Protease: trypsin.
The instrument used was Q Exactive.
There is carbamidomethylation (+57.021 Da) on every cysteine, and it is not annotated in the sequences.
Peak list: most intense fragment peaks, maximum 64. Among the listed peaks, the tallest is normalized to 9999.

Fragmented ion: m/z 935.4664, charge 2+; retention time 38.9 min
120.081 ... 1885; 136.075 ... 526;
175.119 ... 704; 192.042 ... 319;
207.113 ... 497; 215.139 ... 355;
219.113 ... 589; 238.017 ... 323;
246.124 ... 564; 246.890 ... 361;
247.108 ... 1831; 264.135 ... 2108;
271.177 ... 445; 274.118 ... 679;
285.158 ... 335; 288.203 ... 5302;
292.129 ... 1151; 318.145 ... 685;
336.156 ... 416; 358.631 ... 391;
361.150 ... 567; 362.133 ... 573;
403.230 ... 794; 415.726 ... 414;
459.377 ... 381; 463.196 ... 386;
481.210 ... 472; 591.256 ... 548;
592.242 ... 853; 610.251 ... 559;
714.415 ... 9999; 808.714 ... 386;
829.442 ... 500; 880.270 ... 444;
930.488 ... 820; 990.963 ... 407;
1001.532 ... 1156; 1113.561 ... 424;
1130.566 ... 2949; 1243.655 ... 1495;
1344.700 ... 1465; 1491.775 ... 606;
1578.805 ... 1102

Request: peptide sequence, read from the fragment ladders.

The precursor appears at m/z 935.4664 with charge 2+; its neutral mass is 1868.918 Da.

Reading from the C-terminal end, the y series starts at water plus a proton (19.018):
y1 175.119: +156.101 = R
y2 288.203: +113.084 = L/I
y3 403.230: +115.027 = D
y(n) 714.415: +311.185 = a gap, left open
y(n) 829.442: +115.027 = D
y(n) 930.488: +101.046 = T
y(n) 1001.532: +71.044 = A
y(n) 1130.566: +129.034 = E
y(n) 1243.655: +113.089 = L/I
y(n) 1344.700: +101.045 = T
y(n) 1491.775: +147.075 = F
y(n) 1578.805: +87.030 = S
Remainder from the last y ion to MH+: 291.12 = a gap (could be Q + Y, in either order)

Together the steps give [291.12 Da]SFTLEATD[311.185 Da]DLR, with each open stretch written as its mass. Any L could be I.

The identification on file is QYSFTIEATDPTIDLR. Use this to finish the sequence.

QY accounts for the 291.12 gap (calc. 291.122).
PTI accounts for the 311.185 gap (calc. 311.185).
Calculated mass 1868.916 Da; observed 1868.918 Da.

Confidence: 99%
Matched peaks: y6 at 714.415; y2 at 288.203; y10 at 1130.566; a2 at 264.135; imm(F) at 120.081; y11 at 1243.655; y12 at 1344.700; y9 at 1001.532; b2 at 292.129; y14 at 1578.805; y8 at 930.488; y3 at 403.230; y1 at 175.119; internal-SFT-H2O at 318.145; b2-H2O at 274.118; y13 at 1491.775; b3-NH3 at 362.133; b3-H2O at 361.150; b5-NH3 at 610.251; imm(Y) at 136.075; y7 at 829.442; y2-NH3 at 271.177; internal-SFT at 336.156; internal-TI at 215.139